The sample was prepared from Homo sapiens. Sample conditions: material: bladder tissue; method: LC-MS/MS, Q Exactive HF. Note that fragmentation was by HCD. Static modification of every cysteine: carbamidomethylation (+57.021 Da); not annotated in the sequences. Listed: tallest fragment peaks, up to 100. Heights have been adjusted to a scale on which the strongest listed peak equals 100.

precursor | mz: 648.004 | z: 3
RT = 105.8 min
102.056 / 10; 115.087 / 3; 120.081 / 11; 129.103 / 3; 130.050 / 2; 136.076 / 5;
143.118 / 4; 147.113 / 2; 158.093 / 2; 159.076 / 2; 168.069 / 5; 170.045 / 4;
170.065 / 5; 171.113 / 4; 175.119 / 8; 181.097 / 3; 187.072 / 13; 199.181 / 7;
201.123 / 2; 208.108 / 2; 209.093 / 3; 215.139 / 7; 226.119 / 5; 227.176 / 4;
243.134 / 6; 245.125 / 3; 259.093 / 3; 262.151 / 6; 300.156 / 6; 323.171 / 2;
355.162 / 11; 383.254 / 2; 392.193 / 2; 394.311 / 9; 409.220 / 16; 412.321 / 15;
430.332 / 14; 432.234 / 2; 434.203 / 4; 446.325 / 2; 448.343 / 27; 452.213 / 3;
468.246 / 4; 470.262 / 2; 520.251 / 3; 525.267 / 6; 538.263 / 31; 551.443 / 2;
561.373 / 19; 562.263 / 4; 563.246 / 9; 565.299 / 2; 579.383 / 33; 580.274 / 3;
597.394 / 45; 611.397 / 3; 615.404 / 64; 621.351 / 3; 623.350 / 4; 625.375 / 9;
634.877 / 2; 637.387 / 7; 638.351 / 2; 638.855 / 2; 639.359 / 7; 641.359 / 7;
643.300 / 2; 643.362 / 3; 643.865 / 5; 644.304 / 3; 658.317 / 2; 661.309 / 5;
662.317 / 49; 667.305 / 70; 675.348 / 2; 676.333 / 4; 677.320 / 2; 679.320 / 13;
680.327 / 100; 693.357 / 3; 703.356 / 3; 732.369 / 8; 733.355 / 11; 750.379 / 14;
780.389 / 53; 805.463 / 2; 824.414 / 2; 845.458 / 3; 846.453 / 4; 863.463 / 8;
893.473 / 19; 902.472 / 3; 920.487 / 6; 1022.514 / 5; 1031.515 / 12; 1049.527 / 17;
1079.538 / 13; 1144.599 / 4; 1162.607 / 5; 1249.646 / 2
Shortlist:
1) QPPQELGLGELLEEFSR (99%)
Modified residues: none | Bonds covered: 14 of 16 | Protein match: Phosphatidylinositol-3,5-bisphosphate 3-phosphatase MTMR14 (MTMR14, Q8NCE2) | Position in protein: 22-38 | Protein's organism: Homo sapiens | Order taken from the database: Q1-P2, Q4-E5
Assignments:
102.056,imm(E)
120.081,imm(F)
158.093,y_1-NH3
175.119,y_1
208.108,b_2-H2O
209.093,b_2-NH3
226.119,b_2
245.125,y_2-NH3
262.151,y_2
300.156,internal-ELG
323.171,b_3
355.162,internal-PQE
392.193,y_3-NH3
409.220,y_3
434.203,b_4-NH3
452.213,internal-PPQE
468.246,internal-PQEL
520.251,y_4-H2O
525.267,internal-PQELG
538.263,y_4
562.263,b_5-H2O
563.246,b_5-NH3
565.299,internal-PPQEL
580.274,b_5
638.351,internal-PQELGL
667.305,y_5
675.348,b_6-H2O
676.333,b_6-NH3
693.357,b_6
732.369,b_7-H2O
733.355,b_7-NH3
750.379,b_7
780.389,y_6
845.458,b_8-H2O
863.463,b_8
893.473,y_7
902.472,b_9-H2O
920.487,b_9
1022.514,y_8
1031.515,b_10-H2O
1049.527,b_10
1079.538,y_9
1144.599,b_11-H2O
1162.607,b_11
1249.646,y_11